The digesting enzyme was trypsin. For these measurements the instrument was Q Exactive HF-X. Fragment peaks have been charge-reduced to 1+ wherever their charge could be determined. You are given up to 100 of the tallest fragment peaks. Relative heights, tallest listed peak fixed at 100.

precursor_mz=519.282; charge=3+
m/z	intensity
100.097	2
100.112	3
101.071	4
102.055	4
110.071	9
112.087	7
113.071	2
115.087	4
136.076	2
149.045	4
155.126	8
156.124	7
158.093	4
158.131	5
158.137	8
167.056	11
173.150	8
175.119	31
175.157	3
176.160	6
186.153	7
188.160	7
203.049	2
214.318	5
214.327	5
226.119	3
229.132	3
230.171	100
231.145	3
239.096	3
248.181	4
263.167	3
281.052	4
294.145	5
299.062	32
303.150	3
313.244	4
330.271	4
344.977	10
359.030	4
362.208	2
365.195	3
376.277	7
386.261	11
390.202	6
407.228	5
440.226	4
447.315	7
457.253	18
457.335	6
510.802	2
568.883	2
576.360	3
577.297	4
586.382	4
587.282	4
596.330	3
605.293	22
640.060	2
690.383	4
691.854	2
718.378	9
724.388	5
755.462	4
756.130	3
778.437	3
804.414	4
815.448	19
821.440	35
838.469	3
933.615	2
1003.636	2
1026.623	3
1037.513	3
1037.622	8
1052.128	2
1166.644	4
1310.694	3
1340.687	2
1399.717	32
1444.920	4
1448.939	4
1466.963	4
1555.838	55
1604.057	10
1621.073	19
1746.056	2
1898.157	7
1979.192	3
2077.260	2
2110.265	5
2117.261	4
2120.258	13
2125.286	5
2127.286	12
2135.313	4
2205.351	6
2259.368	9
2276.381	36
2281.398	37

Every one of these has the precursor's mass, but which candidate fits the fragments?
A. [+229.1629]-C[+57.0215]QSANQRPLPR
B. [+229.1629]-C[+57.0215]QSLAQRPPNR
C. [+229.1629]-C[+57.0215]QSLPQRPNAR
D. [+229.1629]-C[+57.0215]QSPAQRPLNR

C: [+229.1629]-C[+57.0215]QSLPQRPNAR.

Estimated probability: 0.99
Peak labels: 101.071 imm Q; 112.087 imm R-NH3; 158.093 y1-NH3; 175.119 y1; 229.132 y4(2+); 230.171 intact tag; 362.208 a1; 390.202 b1; 440.226 y4-NH3; 457.253 y4; 577.297 a3; 587.282 b3-H2O; 596.330 y5-NH3; 605.293 b3; 690.383 a4; 718.378 b4; 724.388 y6-NH3; 821.440 y7-NH3; 838.469 y7; 1166.644 y10; 1310.694 b9; 1555.838 parent